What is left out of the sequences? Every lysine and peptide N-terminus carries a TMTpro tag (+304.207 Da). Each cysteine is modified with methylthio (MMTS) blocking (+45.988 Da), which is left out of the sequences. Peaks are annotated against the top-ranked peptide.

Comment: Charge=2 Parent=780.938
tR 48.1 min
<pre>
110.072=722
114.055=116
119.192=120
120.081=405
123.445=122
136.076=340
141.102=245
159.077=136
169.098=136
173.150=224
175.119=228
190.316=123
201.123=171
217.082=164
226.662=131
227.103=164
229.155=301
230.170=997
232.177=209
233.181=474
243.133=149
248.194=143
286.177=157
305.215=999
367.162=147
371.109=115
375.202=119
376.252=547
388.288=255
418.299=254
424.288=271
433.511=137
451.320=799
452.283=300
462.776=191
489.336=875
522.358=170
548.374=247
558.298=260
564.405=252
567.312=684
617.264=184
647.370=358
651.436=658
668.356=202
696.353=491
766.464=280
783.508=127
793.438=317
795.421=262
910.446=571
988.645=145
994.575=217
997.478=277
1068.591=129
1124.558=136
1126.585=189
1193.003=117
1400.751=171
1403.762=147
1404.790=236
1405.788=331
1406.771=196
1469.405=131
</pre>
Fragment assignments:
y1 451.320
y2 564.405
y3 651.436
y4 766.464
y6 994.575
b1 452.283
b2 567.312
b3 696.353
b4 795.421
b5 910.446
b6 997.478
a1 424.288
a3 668.356
immonium F 120.081
intact tag 305.215
Peptide: FDEVDSLK [99%]
Calculated monoisotopic mass: 1559.8692 Da
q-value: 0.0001
Source protein: Eukaryotic translation initiation factor 4H (EIF4H, Q15056)
Neutral mass: 1559.861 Da

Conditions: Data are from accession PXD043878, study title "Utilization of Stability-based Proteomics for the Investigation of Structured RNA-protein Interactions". Species: Homo sapiens. Experimental condition: strain: LNCaP; material: nuclear lysate. Protein digestion was performed with trypsin. MS2 spectra: HCD, acquired on Orbitrap Exploris 480.